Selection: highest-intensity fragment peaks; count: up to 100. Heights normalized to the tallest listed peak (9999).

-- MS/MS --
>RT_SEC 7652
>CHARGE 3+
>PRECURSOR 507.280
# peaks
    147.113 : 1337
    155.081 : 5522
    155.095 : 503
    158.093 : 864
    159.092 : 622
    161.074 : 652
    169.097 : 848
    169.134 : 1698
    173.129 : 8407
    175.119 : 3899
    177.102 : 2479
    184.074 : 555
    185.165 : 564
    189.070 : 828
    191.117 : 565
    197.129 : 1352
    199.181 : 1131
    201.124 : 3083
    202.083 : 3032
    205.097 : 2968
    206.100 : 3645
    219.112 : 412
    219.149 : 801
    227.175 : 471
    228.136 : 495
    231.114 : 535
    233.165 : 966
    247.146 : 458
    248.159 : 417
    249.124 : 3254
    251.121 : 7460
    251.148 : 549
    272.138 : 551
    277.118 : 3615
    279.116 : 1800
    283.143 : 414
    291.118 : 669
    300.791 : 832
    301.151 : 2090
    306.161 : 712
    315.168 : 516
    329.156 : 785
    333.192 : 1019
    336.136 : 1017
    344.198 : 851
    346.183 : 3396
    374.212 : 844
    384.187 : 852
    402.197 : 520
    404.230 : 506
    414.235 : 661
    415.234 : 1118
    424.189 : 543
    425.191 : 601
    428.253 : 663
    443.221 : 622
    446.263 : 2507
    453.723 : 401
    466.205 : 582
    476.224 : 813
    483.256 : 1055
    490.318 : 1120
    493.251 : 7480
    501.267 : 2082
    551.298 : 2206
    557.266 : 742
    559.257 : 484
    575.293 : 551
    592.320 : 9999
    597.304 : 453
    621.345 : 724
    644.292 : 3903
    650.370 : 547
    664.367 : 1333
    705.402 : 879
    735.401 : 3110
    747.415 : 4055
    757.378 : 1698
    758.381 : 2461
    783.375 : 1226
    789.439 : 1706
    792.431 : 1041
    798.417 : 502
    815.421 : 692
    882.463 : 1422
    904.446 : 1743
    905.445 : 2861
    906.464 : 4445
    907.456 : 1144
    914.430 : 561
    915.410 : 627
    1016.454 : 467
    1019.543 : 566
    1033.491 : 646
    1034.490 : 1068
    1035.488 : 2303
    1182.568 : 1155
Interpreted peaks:
ion	m/z
y1	175.12
y3	346.18
y4	493.25
y5	592.32
y6	705.40
y7	792.43
b2	201.12
b4	402.20
b5	501.27
b8	815.42
y1-NH3	158.09
y2-NH3	272.14
y3-NH3	329.16
y4-NH3	476.22
y5-NH3	575.29
y10-NH3²⁺	551.30
b4-H2O	384.19
b5-H2O	483.26
a2	173.13
int VSN	301.15
int INS	315.17
int SNVI	414.24
int INSI	428.25
Putative peptide: TVSNVINSIVFGNR (prob. 99%)
PTMs: none | Formula: C66H110N20O21 | Bond coverage: 9 of 13 | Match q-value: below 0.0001 | Protein's organism: Rattus norvegicus | Neutral mass: 1518.818 Da | Residues whose order the peaks leave open: T1-V2, S3-N4, I6-N7, G12-N13

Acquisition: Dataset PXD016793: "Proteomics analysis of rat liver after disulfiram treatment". This one is from Rattus norvegicus. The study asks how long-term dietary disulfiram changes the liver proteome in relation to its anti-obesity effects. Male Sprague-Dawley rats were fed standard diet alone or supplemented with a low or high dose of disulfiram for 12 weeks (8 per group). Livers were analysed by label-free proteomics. The sample: strain: Sprague-Dawley; material: liver; treatment: disulfiram; dose: 100 mg/kg body weight; medium: standard diet; time: 12 weeks. Enzyme: trypsin. Recorded with HCD fragmentation (instrument: Q Exactive).